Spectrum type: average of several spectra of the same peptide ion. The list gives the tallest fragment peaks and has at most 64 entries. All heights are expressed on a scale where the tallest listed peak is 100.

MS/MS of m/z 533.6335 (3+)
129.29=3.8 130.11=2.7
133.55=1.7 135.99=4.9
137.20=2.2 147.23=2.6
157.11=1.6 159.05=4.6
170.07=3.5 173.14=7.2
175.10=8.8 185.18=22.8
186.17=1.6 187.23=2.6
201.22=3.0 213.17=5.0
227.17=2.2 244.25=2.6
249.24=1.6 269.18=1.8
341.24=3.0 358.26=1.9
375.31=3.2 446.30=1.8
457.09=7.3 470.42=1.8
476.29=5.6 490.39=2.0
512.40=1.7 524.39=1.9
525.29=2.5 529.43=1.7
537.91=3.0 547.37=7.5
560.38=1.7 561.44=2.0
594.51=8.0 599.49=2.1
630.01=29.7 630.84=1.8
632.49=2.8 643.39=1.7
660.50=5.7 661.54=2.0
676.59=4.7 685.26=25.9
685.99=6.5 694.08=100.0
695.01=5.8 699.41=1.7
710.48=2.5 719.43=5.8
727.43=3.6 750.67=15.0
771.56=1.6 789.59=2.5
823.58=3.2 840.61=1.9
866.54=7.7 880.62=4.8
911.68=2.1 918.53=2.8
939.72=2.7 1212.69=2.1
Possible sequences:
#1 VIQALREELATAER (0.99)
Modified residues: none
Elemental formula: C68H119N21O23
Monoisotopic mass: 1597.8788 Da
Identified fragments: y(12)++ at 694.08; y(11)++ at 630.01; y(12)-H2O++ or y(12)-NH3++ at 685.26; a(2) at 185.18; y(13)++ at 750.67; y(1) at 175.10; y(10)++ at 594.51; y(5) at 547.37; y(6) at 660.50; y(4) at 476.29; b(2) at 213.17; y(3) at 375.31; y(9)++ at 537.91; b(3) at 341.24; y(8) at 918.53; b(5) at 525.29; y(7) at 789.59; y(6) 13C at 661.54

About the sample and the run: The sample under study is from Zea mays. Frag. method: HCD. Fragments were measured at unit resolution, so match them within 0.5 m/z.